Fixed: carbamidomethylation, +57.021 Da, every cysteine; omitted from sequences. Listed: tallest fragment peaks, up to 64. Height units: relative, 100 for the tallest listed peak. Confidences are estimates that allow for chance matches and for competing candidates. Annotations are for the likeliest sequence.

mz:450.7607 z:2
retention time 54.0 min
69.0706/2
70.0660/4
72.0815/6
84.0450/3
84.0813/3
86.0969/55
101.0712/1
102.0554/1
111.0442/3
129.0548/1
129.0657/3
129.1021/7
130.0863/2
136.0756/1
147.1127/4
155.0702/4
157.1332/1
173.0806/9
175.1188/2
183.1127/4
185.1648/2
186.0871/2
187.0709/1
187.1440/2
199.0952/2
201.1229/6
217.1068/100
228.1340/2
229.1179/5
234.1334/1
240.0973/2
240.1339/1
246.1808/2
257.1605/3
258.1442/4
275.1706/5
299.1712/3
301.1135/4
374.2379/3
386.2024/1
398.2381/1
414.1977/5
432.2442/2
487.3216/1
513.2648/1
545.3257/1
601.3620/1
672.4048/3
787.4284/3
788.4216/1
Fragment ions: 86.0969 imm(L/I), 129.1021 y1-H2O, 72.0815 imm(V), 201.1229 a2, 414.1977 b4, 229.1179 b2, 275.1706 y2, 258.1442 y2-NH3, 301.1135 int(DAN), 147.1127 y1, 299.1712 int(ANL), 787.4284 y7, 672.4048 y6, 257.1605 y2-H2O, 84.0813 imm(K-NH3), 374.2379 y3, 84.0450 imm(Q-NH3), 130.0863 y1-NH3, 601.3620 y5, 386.2024 a4, 101.0712 imm(Q), 487.3216 y4, 398.2381 int(ANLV)
Candidates:
1) IDANLVQK 99%
Modifications: none
Precursor mass error: -0.9 ppm
Taxon: Glycine max
Neutral mass: 899.507 Da
Residues whose order the peaks leave open: none

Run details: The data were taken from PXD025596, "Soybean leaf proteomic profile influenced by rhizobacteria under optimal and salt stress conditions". Derived from Glycine max. Conditions of this sample: material: leaf; setting: growth chamber, vermiculite; time: 28 days after planting. Protease: trypsin. Spectra from Q Exactive HF.